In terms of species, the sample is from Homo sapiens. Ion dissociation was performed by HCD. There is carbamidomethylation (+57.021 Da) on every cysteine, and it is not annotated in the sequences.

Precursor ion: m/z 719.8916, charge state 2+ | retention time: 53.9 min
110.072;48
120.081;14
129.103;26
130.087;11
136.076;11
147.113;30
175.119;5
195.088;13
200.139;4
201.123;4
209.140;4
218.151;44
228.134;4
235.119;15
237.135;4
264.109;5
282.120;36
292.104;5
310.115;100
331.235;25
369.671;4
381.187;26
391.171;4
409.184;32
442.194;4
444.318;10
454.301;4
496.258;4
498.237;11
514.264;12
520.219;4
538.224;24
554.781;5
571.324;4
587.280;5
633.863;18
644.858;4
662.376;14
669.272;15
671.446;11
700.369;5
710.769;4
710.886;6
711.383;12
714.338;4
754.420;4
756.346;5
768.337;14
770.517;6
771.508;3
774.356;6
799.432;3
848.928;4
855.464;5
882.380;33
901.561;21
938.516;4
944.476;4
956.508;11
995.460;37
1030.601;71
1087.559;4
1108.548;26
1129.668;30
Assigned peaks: 147.113 y1 +K, 218.151 y2 +A, 331.235 y3 +L, 444.318 y4 +L, 671.446 y6 +NL, 770.517 y7 +V, 901.561 y8 +M, 1030.601 y9 +E, 1129.668 y10 +V, 633.863 y11++ +H, 662.376 y12++ +G, 310.115 b3 +N[Deamidated]GH, 409.184 b4 +V, 538.224 b5 +E, 669.272 b6 +M, 768.337 b7 +V, 882.380 b8 +N, 995.460 b9 +L, 498.237 b9++, 1108.548 b10 +L, 554.781 b10++, 129.103 y1-H2O, 130.087 y1-NH3, 200.139 y2-H2O, 201.123 y2-NH3, 292.104 b3-H2O, 391.171 b4-H2O, 520.219 b5-H2O, 282.120 a3, 381.187 a4, 710.886 precursor-H2O++, 711.383 precursor-NH3++, 195.088 internal GH, 209.140 internal HV-CO, 228.134 internal NL, 237.135 internal HV, 454.301 internal NLLL, 110.072 imm H
Candidate: N[Deamidated]GHVEMVNLLLAK (0.99)
Modifications: deamidation on N1
Elemental formula: C63H107N17O19S
Precursor error: +2.5 ppm
Cleavages seen: 12 of 12
Organism: Homo sapiens